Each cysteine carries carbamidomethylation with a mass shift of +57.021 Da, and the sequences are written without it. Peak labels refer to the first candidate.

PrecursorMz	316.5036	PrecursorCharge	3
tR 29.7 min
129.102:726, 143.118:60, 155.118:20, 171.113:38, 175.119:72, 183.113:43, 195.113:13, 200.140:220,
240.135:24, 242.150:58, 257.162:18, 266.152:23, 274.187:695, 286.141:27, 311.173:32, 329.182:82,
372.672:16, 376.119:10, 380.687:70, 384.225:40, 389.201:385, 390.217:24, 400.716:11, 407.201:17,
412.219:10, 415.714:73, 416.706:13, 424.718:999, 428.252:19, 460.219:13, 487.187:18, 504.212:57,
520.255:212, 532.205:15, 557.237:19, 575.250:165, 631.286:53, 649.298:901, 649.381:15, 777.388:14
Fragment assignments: 175.119 [y1], 274.187 [y2], 195.113 [y3++], 520.255 [y4], 649.298 [y5], 777.388 [y6], 389.201 [y6++], 424.718 [y7++], 171.113 [b2], 428.252 [b4], 257.162 [y2-NH3], 631.286 [y5-H2O], 380.687 [y6-NH3++], 415.714 [y7-H2O++], 143.118 [a2], 200.140 [int(AK)], 311.173 [int(AKE-H2O)], 329.182 [int(AKE)], 376.119 [int(EMD)], 504.212 [int(KEMD)]
Best match: VAKEMDVR
P(correct): 99%
Other candidates: none in contention
Mods: none
Elemental formula: C39H70N12O13S
Error: -1.7 ppm
Backbone bonds with an ion: 7 of 7
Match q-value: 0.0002
Taxon: Schizosaccharomyces pombe
Order taken from the database: none

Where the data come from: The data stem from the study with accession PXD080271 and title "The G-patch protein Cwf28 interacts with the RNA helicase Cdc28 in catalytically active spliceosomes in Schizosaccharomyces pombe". The biological source of the sample is Schizosaccharomyces pombe. Experimental condition: strain: h- cwf28-TAP::KanMX4; genotype: Cwf28 C-terminally TAP-tagged; material: tandem affinity purification eluate from cells; treatment: bait: Cwf28-TAP; medium: YE + 5S, 32 °C; extract: tandem affinity purification, tryptic digest. Proteins were digested with trypsin. Recorded with HCD fragmentation (instrument: LTQ Orbitrap Elite).